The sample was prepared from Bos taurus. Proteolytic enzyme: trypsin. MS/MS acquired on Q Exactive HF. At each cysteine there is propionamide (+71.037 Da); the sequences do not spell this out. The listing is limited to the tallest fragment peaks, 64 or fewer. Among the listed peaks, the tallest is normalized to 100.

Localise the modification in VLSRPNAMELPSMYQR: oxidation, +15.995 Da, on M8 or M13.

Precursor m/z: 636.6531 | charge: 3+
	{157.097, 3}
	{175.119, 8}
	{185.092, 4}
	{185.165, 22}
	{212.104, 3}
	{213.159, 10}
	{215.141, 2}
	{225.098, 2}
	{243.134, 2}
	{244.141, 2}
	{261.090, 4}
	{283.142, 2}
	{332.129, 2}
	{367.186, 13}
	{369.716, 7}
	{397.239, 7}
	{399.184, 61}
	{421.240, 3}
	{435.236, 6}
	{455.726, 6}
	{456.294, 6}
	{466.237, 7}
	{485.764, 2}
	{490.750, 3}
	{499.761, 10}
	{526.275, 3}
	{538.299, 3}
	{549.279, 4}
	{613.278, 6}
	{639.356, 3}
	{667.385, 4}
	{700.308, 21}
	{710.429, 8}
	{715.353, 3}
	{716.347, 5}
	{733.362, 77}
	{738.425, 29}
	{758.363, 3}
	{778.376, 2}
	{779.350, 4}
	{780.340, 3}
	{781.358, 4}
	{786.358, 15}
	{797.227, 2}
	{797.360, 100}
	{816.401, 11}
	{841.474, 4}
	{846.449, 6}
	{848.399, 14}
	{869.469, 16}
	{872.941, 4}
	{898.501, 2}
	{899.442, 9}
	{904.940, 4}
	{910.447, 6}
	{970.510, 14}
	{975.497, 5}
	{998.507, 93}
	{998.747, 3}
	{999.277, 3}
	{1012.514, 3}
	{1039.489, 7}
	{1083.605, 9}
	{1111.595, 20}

It is on M13, making the peptide VLSRPNAMELPSM[Oxidation]YQR. Agreement with y6 2+ at 399.184, y6 at 797.360 and b9 at 998.507 is found for M13 but not for M8.

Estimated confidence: secure
Ion assignments: 175.119 (y1); 466.237 (y3); 613.278 (y4); 700.308 (y5); 797.360 (y6); 399.184 (y6 2+); 910.447 (y7); 455.726 (y7 2+); 1039.489 (y8); 848.399 (y14 2+); 904.940 (y15 2+); 213.159 (b2); 456.294 (b4); 667.385 (b6); 738.425 (b7); 369.716 (b7 2+); 869.469 (b8); 435.236 (b8 2+); 998.507 (b9); 499.761 (b9 2+); 1111.595 (b10); 549.279 (y4-CH4SO); 733.362 (y6-CH4SO); 779.350 (y6-H2O); 780.340 (y6-NH3); 367.186 (y6-CH4SO 2+); 846.449 (y7-CH4SO); 816.401 (y14-CH4SO 2+); 872.941 (y15-CH4SO 2+); 490.750 (b9-H2O 2+); 185.165 (a2); 710.429 (a7); 841.474 (a8); 970.510 (a9); 157.097 (internal-PS-CO); 185.092 (internal-PS); 212.104 (internal-PN); 215.141 (internal-EL-CO); 243.134 (internal-EL); 244.141 (internal-SR); 261.090 (internal-ME); 283.142 (internal-PNA); 332.129 (internal-AME)